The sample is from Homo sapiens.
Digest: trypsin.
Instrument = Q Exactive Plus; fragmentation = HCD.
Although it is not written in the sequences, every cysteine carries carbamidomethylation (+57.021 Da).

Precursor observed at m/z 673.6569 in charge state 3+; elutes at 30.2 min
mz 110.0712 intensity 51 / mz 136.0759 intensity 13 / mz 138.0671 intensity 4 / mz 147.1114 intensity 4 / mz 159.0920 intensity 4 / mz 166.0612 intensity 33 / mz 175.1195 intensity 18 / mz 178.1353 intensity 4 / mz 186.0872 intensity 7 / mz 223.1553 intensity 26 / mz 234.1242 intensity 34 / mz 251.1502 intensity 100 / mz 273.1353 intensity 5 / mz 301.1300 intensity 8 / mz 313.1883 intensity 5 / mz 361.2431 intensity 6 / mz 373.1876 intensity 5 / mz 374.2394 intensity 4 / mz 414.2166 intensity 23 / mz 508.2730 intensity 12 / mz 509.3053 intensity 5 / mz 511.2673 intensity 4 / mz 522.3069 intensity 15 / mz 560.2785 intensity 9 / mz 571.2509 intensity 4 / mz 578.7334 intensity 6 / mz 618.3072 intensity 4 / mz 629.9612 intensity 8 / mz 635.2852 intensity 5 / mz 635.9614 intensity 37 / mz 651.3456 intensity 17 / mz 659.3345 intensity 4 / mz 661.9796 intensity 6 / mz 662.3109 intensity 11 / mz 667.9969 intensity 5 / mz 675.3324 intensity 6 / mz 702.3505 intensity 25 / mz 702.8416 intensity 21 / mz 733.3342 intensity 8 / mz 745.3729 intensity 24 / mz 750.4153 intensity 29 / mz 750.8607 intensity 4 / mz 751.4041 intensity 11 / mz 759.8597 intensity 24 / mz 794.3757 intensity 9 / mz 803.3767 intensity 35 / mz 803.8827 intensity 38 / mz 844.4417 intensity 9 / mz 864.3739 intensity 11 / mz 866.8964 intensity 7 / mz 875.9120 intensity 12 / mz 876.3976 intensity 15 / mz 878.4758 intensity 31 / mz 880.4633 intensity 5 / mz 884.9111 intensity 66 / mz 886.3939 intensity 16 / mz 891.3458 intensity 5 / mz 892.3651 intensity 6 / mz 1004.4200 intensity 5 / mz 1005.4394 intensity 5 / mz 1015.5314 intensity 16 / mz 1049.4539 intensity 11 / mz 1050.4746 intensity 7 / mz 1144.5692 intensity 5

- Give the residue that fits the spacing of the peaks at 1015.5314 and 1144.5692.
  The gap comes to 129.0378. The residue that fits is glutamate (E), residue mass 129.0426.

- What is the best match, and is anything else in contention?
  * LHYSN[Deamidated]GTTEHQVESFIR (very likely, 95%)

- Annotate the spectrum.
  110.0712	immonium H
136.0759	immonium Y
175.1195	y1
223.1553	a2
251.1502	b2
273.1353	internal HY-CO
301.1300	internal HY
414.2166	b3
508.2730	y8 2+
522.3069	y4
571.2509	b10 2+
635.2852	b11 2+
635.9614	y16 3+
651.3456	y5
702.3505	y12 2+
750.4153	y6
750.8607	y13-H2O 2+
759.8597	y13 2+
794.3757	y14-H2O 2+
803.3767	y14 2+
803.8827	y14 2+ isotope
875.9120	y15-H2O 2+
876.3976	y15-NH3 2+
878.4758	y7
884.9111	y15 2+
1004.4200	b9
1015.5314	y8
1144.5692	y9